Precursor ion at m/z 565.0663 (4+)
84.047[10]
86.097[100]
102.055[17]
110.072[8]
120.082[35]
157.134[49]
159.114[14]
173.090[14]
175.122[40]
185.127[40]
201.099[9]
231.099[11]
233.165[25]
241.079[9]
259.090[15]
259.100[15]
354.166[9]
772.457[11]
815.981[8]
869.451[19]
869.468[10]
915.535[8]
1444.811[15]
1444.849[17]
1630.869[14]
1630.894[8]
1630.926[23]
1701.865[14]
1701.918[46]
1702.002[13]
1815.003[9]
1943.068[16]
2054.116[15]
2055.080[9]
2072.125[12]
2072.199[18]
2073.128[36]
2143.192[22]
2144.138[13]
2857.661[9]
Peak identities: y1 +R 175.122 | y7 915.535 | y12 1444.811 | y13²⁺ +V 772.457 | y14 +S 1630.926 | y14²⁺ 815.981 | y18 2073.128 | y19 +A 2144.138 | b2 +LA 185.127 | y18-H2O 2055.080 | a2 157.134 | internal EE-CO 231.099 | internal EE 259.090 | imm. L/I 86.097 | imm. E 102.055
Possible identities: {"LAEELASVTSLLDREVSLRR": "probable"}
Modified residues: none
Precursor error: -3.4 ppm
Intensity explained: 50%
Source protein: ATP synthase subunit delta (atpH, A0ABN8UT78)
Position in protein: 30-49
Organism: Streptomyces globisporus
Residues whose order the peaks leave open: E3-A6, T9-D13, R14-R19

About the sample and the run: The biological source of the sample is Streptomyces globisporus. The sample was digested using trypsin. MS/MS acquired on TripleTOF 5600.